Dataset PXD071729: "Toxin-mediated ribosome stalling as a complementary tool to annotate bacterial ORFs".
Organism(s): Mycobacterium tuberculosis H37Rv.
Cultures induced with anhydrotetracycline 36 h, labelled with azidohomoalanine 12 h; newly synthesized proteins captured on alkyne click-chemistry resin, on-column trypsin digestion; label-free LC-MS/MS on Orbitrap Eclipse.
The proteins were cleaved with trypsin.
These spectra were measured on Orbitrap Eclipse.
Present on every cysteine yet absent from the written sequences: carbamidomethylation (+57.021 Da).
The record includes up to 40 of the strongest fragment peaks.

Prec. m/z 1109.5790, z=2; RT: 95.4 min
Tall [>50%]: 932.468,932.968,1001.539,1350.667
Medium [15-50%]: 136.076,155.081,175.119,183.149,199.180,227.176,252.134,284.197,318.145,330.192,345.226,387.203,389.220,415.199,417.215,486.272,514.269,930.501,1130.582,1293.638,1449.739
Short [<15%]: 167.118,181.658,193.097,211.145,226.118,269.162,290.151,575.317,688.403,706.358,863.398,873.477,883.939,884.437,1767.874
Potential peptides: {"LIGAPPGYVGYEAGGQLTEAVR": 0.99}
Modifications: none; Chemical formula: C100H156N26O31; Monoisotopic mass: 2217.1430 Da; Mass error: +0.2 ppm; Backbone bonds with an ion: 15 of 21; Organism: Mycobacterium tuberculosis; Neutral mass: 2217.143 Da; Order not shown by the fragments: P6-Y8, G15-Q16, T18-E19, A20-V21
Fragment matches: 175.119 (y(1)+), 345.226 (y(3)+), 575.317 (y(5)+), 688.403 (y(6)+), 873.477 (y(8)+), 930.501 (y(9)+), 1001.539 (y(10)+), 1130.582 (y(11)+), 1293.638 (y(12)+), 1350.667 (y(13)+), 1449.739 (y(14)+), 883.939 (y(17)++), 932.468 (y(18)++), 227.176 (b(2)+), 284.197 (b(3)+), 199.180 (a(2)+), 155.081 (internal PG), 226.118 (internal GAP), 252.134 (internal PPG), 318.145 (internal PGY), 415.199 (internal PPGY), 417.215 (internal PGYV), 514.269 (internal PPGYV), 136.076 (imm. Y), 884.437 (y(17)++ M+1), 932.968 (y(18)++ M+1)